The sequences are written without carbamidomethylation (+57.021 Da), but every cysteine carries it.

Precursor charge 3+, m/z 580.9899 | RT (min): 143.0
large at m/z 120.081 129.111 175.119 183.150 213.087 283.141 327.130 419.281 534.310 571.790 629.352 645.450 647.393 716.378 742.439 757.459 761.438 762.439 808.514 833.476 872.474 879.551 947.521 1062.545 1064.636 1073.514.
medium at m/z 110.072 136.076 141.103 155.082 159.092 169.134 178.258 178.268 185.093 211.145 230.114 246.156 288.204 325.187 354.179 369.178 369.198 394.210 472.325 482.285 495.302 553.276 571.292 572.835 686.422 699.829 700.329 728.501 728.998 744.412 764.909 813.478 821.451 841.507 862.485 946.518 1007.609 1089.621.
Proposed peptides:
  VGPAANAAFTVIFIHGR	99%
PTMs: none
Mass error: +0.4 ppm
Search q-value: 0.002
Protein: Hypothetical conserved protein (RHE_CH02187, Q2K868)
Protein positions: 110-126
Protein's organism: Rhizobium etli
Neutral mass: 1739.948 Da
Peaks accounted for: Imm-H at 110.072, Imm-F at 120.081, y1 at 175.119, b4 at 325.187, y3 at 369.198, y4 at 482.285, y5 at 629.352, y6 at 742.439, y14^2+ at 744.412, y16^2+ at 821.451, y7 at 841.507, y9 at 1089.621

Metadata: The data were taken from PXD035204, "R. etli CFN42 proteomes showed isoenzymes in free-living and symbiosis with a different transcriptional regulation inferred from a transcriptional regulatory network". In terms of species, the sample is from Rhizobium etli CFN 42. Experimental condition: strain: CFN42; material: free-living cells; setting: free-living culture; time: 6 h growth; medium: minimal medium with ammonium chloride and succinate. The proteins underwent trypsin digestion. Which instrument and fragmentation? LTQ and HCD.